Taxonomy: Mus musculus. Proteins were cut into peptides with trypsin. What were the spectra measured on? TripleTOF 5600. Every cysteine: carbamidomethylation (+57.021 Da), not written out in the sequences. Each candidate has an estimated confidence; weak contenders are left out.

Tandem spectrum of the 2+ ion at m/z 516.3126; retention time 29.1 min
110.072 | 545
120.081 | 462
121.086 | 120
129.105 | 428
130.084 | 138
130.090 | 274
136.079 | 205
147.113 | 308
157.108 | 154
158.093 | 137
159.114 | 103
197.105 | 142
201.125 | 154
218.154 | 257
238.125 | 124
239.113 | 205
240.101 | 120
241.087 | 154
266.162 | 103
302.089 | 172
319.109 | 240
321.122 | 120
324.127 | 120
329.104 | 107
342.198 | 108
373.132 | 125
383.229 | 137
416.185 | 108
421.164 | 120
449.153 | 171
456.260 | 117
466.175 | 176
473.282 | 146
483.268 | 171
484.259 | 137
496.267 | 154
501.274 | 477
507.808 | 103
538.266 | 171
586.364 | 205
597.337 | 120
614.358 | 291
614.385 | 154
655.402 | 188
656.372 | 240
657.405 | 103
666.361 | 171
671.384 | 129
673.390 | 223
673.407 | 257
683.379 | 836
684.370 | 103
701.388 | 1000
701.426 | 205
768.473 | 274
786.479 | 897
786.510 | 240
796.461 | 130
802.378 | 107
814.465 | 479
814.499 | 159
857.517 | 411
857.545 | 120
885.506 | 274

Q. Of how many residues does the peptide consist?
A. It contains 10 residues.

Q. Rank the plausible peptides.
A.
1) RGLSSLSLAK (confidence 0.99)

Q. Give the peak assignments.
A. [(130.08, "y1-NH3"), (147.11, "y1"), (197.11, "b2-NH3"), (201.13, "y2-NH3"), (342.20, "b7-H2O^2"), (473.28, "a5"), (483.27, "b5-H2O"), (501.27, "b5"), (586.36, "a6"), (597.34, "b6-NH3"), (614.36, "b6"), (673.39, "a7"), (683.38, "b7-H2O"), (684.37, "b7-NH3"), (701.39, "b7"), (786.48, "a8"), (796.46, "b8-H2O"), (814.47, "b8"), (857.52, "a9"), (885.51, "b9")]

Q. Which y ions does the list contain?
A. y1.

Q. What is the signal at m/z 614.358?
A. m/z 614.358, ion b6, the first 6 residues (RGLSSL), charge 1+.

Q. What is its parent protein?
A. Rho guanine nucleotide exchange factor 2 (Arhgef2, Q60875), residues 139 to 148.

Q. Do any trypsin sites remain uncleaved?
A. n = 1; after R1.